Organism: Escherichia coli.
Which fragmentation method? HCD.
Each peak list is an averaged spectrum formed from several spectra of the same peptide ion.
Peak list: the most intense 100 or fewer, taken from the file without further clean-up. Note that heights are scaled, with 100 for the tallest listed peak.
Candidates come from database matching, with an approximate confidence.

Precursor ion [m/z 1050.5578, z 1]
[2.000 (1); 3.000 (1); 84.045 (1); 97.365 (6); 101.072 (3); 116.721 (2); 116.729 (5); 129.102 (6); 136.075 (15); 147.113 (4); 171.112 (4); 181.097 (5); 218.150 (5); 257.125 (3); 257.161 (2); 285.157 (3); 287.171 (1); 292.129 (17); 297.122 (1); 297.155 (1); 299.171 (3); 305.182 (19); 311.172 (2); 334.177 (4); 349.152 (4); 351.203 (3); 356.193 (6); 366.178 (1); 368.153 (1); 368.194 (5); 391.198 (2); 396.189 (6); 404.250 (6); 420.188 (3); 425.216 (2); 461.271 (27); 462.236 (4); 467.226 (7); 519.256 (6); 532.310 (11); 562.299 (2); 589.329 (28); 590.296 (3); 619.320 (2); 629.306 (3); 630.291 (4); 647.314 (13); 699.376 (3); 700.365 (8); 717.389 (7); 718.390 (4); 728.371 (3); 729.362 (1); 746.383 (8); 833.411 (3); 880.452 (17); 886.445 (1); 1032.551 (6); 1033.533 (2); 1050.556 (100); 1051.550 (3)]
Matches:
1) AVYQGAGVSAK (prob. 99%)
PTMs: none
Cleavages seen: 9 of 10
Species: Escherichia coli
Residues the ladder does not order: A1-V2
Fragment annotation:
84.045,Q-NH3 immonium
101.072,Q immonium
129.102,y1-H2O
136.075,Y immonium
147.113,y1
171.112,b2
218.150,y2
257.125,internal QGA
285.157,internal GAGV
287.171,y3-H2O
292.129,internal YQ
305.182,y3
334.177,b3
349.152,internal YQG
391.198,internal VYQ
404.250,y4
420.188,internal YQGA
461.271,y5
462.236,b4
519.256,b5
532.310,y6
562.299,a6
589.329,y7
590.296,b6
619.320,a7
629.306,b7-H2O
630.291,b7-NH3
647.314,b7
699.376,y8-H2O
700.365,y8-NH3
717.389,y8
718.390,a8
728.371,b8-H2O
729.362,b8-NH3
746.383,b8
833.411,b9
880.452,y9
886.445,b10-H2O
1032.551,prec-H2O
1033.533,prec-NH3
1050.556,prec
1051.550,prec iso1